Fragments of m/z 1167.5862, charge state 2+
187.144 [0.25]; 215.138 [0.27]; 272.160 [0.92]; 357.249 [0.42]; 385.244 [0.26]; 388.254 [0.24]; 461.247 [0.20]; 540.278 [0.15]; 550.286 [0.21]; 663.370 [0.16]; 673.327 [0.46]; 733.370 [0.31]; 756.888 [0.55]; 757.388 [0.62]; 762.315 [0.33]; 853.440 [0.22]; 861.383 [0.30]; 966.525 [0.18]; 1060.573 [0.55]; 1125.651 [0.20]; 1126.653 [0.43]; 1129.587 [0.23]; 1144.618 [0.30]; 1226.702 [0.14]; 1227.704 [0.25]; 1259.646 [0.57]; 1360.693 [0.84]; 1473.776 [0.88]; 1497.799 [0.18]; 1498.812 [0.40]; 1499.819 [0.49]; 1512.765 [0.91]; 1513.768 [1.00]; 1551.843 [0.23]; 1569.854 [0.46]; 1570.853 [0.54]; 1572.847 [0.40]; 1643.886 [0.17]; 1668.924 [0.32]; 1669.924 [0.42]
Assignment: AMLEDMAVLTN(deam)GQLITEDAGLK
Conf.: 0.90
Mods: deamidation on N11 | Calculated monoisotopic mass: 2333.1495 Da | Intensity explained: 29% | Cleavages seen: 8 of 21 | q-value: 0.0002 | Neutral mass: 2333.158 Da | Residues the ladder does not order: A1-M6, G12-I15, T16-D18, A19-K22
Fragment matches: y14 = 1473.776, y13 = 1360.693, y12 = 1259.646, y15 = 1572.847, b7 = 762.315, y7 = 733.370, b8 = 861.383, y11 = 1144.618, internal AVLT = 385.244, y4 = 388.254, y16 = 1643.886

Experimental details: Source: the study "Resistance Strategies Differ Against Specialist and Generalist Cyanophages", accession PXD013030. Recorded for this sample: organism: Synechococcus; treatment: uninfected. The proteins had been digested by trypsin. The fragmentation method was HCD, and the measurements were made on Q Exactive.